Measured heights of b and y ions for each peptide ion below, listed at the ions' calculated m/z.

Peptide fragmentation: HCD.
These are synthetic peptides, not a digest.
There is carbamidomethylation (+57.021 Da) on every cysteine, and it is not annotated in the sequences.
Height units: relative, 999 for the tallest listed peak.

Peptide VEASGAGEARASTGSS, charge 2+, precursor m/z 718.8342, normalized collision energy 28
1) 106.0499[10] y1
2) 193.0819[70] y2
3) 229.1183[999] b2
4) 250.1034[50] y3
5) 300.1554[370] b3
6) 351.1510[60] y4
7) 387.1874[140] b4
8) 438.1831[80] y5
9) 444.2089[80] b5
10) 497.2334[80] y11(2+)
11) 509.2202[100] y6
12) 515.2460[130] b6
13) 525.7441[60] y12(2+)
14) 543.7623[20] b12(2+)
15) 569.2602[90] y13(2+)
16) 572.2675[30] b7
17) 594.2862[30] b13(2+)
18) 604.7787[290] y14(2+)
19) 622.7969[30] b14(2+)
20) 665.3213[180] y7
21) 666.3129[110] b15(2+)
22) 669.3000[60] y15(2+)
23) 701.3101[120] b8
24) 736.3584[370] y8
25) 772.3472[20] b9
26) 865.4010[150] y9
27) 922.4225[929] y10
28) 928.4483[110] b10
29) 993.4596[290] y11
30) 999.4854[80] b11
31) 1050.4811[599] y12
32) 1086.5175[70] b12
33) 1137.5131[539] y13
34) 1187.5651[40] b13
35) 1208.5502[689] y14
36) 1244.5865[20] b14
37) 1337.5928[40] y15

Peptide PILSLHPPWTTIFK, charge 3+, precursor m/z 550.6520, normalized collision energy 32
1) 147.1128[160] y1
2) 211.1441[330] b2
3) 294.1812[250] y2
4) 324.2282[80] b3
5) 331.2052[70] b6(2+)
6) 407.2653[20] y3
7) 411.2602[90] b4
8) 446.7500[130] y7(2+)
9) 495.2764[799] y8(2+)
10) 508.3130[10] y4
11) 524.3442[50] b5
12) 563.8058[150] y9(2+)
13) 609.3607[60] y5
14) 622.3453[20] b11(2+)
15) 661.4032[160] b6
16) 663.8639[110] y11(2+)
17) 720.4059[589] y12(2+)
18) 776.9479[220] y13(2+)
19) 795.4399[60] y6
20) 892.4927[260] y7
21) 989.5455[999] y8
22) 1126.6044[50] y9
23) 1243.6833[40] b11

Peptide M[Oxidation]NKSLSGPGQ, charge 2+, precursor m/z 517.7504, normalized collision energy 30
1) 147.0764[999] y1
2) 204.0979[110] y2
3) 262.0856[140] b2
4) 301.1506[609] y3
5) 358.1721[320] y4
6) 444.7158[100] b9(2+)
7) 445.2041[240] y5
8) 590.2966[190] b5
9) 677.3287[190] b6
10) 734.3502[480] b7
11) 773.4152[110] y8
12) 888.4244[140] b9

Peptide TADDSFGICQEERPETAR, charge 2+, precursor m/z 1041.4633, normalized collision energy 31
1) 175.1190[110] y1
2) 246.1561[10] y2
3) 347.2037[120] y3
4) 490.1780[10] b5
5) 573.2991[180] y5
6) 638.2910[30] y10(2+)
7) 694.2679[30] b7
8) 694.8330[10] y11(2+)
9) 723.3437[30] y12(2+)
10) 729.4002[80] y6
11) 796.8779[30] y13(2+)
12) 807.3519[30] b8
13) 840.3939[999] y14(2+)
14) 858.4428[60] y7
15) 897.9074[569] y15(2+)
16) 955.4209[60] y16(2+)
17) 1509.6274[20] b13

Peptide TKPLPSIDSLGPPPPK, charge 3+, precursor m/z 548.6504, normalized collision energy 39
1) 147.1128[130] y1
2) 171.1128[40] y3(2+)
3) 219.6392[20] y4(2+)
4) 230.1499[200] b2
5) 244.1656[390] y2
6) 268.1656[320] y5(2+)
7) 269.1734[20] b5(2+)
8) 296.6763[10] y6(2+)
9) 327.2027[20] b3
10) 341.2183[909] y3
11) 438.2711[999] y4
12) 440.2867[70] b4
13) 535.3239[480] y5
14) 592.3453[749] y6
15) 602.8323[10] y12(2+)
16) 624.3715[130] b6
17) 705.4294[90] y7
18) 737.4556[20] b7
19) 792.4614[110] y8
20) 852.4825[50] b8
21) 907.4883[140] y9
22) 939.5146[70] b9
23) 1020.5724[20] y10
24) 1107.6045[20] y11
25) 1109.6201[20] b11
26) 1204.6572[30] y12

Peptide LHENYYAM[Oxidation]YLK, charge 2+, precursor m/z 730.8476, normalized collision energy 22
1) 147.1128[90] y1
2) 251.1503[859] b2
3) 260.1969[30] y2
4) 380.1928[230] b3
5) 423.2602[50] y3
6) 494.2358[100] b4
7) 519.7211[30] b8(2+)
8) 570.2956[20] y4
9) 601.2527[50] b9(2+)
10) 641.3327[100] y5
11) 657.2991[130] b5
12) 674.3055[849] y10(2+)
13) 804.3961[140] y6
14) 820.3624[40] b6
15) 891.3995[40] b7
16) 967.4594[90] y7
17) 1038.4349[100] b8
18) 1081.5023[280] y8
19) 1201.4983[40] b9
20) 1210.5449[999] y9
21) 1314.5823[50] b10

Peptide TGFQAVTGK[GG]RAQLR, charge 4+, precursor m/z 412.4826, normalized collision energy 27
1) 159.0764[50] b2
2) 175.1190[40] y1
3) 306.1448[20] b3
4) 348.5405[40] y8(3+)
5) 434.2034[70] b4
6) 443.2725[30] y6(2+)
7) 471.7832[220] y7(2+)
8) 496.9513[10] y12(3+)
9) 505.2405[110] b5
10) 522.3071[999] y8(2+)
11) 571.8412[210] y9(2+)
12) 604.3090[10] b6
13) 607.3598[360] y10(2+)
14) 671.3891[140] y11(2+)

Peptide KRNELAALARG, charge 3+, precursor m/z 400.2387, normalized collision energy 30
1) 208.6344[40] y4(2+)
2) 232.1404[30] y2
3) 244.1530[10] y5(2+)
4) 264.6481[120] b4(2+)
5) 303.1775[420] y3
6) 321.1901[150] b5(2+)
7) 356.7086[90] b6(2+)
8) 392.2272[50] b7(2+)
9) 399.2463[40] b3
10) 400.7349[110] y8(2+)
11) 416.2616[639] y4
12) 487.2987[999] y5
13) 528.2889[220] b4
14) 535.8069[70] y10(2+)
15) 558.3358[859] y6
16) 641.3729[90] b5
17) 671.4199[40] y7
18) 712.4100[80] b6
19) 783.4471[40] b7

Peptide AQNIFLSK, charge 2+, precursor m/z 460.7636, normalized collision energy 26
1) 147.1128[70] y1
2) 200.1030[999] b2
3) 234.1448[280] y2
4) 314.1459[170] b3
5) 347.2289[170] y3
6) 425.2451[170] y7(2+)
7) 427.2299[50] b4
8) 494.2973[280] y4
9) 574.2984[10] b5
10) 607.3813[130] y5
11) 687.3824[10] b6
12) 721.4243[869] y6
13) 849.4828[20] y7

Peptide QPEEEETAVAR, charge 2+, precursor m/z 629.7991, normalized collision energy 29
1) 175.1190[250] y1
2) 226.1186[20] b2
3) 246.1561[579] y2
4) 345.2245[320] y3
5) 355.1612[20] b3
6) 416.2616[400] y4
7) 517.3093[729] y5
8) 565.7698[180] y10(2+)
9) 646.3519[999] y6
10) 775.3945[829] y7
11) 904.4371[350] y8
12) 1033.4796[480] y9
13) 1130.5323[30] y10

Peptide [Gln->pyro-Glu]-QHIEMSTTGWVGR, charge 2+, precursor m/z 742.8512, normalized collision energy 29
1) 175.1190[50] y1
2) 232.1404[140] y2
3) 249.0982[999] b2
4) 331.2088[100] y3
5) 362.1823[470] b3
6) 491.2249[689] b4
7) 517.2881[50] y4
8) 574.3096[150] y5
9) 622.2654[200] b5
10) 675.3573[140] y6
11) 687.3351[20] y12(2+)
12) 709.2974[40] b6
13) 776.4050[220] y7
14) 863.4370[569] y8
15) 968.4142[20] b9
16) 994.4775[480] y9
17) 1123.5200[549] y10
18) 1154.4935[30] b10
19) 1236.6041[180] y11
20) 1253.5619[20] b11

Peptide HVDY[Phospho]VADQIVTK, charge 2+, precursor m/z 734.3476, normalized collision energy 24
1) 147.1128[220] y1
2) 237.1346[749] b2
3) 248.1605[420] y2
4) 347.2289[240] y3
5) 561.2368[80] b9(2+)
6) 588.3715[230] y5
7) 610.7710[90] b10(2+)
8) 665.8182[80] y11(2+)
9) 694.2596[80] b5
10) 703.3985[70] y6
11) 765.2968[80] b6
12) 880.3237[270] b7
13) 1008.3823[240] b8
14) 1116.5337[210] y9
15) 1121.4663[240] b9
16) 1220.5348[260] b10
17) 1231.5607[999] y10
18) 1321.5824[80] b11
19) 1330.6290[80] y11

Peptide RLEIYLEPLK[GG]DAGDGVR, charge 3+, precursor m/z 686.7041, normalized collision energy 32
1) 175.1190[70] y1
2) 331.2088[290] y3
3) 338.1949[20] b5(2+)
4) 394.7369[30] b6(2+)
5) 399.2350[50] b3
6) 446.2358[30] y4
7) 459.2582[30] b7(2+)
8) 466.2332[110] y8(2+)
9) 503.2572[160] y5
10) 512.3191[160] b4
11) 522.7753[50] y9(2+)
12) 571.3016[669] y10(2+)
13) 574.2944[340] y6
14) 635.8229[10] y11(2+)
15) 675.3824[420] b5
16) 689.3213[659] y7
17) 788.4665[400] b6
18) 917.5091[999] b7
19) 931.4592[390] y8
20) 1044.5432[120] y9
21) 1127.6459[150] b9
22) 1141.5961[300] y10
23) 1270.6385[40] y11

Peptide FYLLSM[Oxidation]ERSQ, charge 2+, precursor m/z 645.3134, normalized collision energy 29
1) 147.0764[30] y1
2) 311.1390[999] b2
3) 377.1634[20] y6(2+)
4) 390.2096[30] y3
5) 424.2231[430] b3
6) 433.7055[30] y7(2+)
7) 490.2475[100] y8(2+)
8) 519.2521[70] y4
9) 537.3071[30] b4
10) 571.7792[30] y9(2+)
11) 666.2875[110] y5
12) 753.3196[719] y6
13) 866.4036[599] y7
14) 979.4877[559] y8
15) 1142.5510[50] y9
16) 1143.5503[30] b9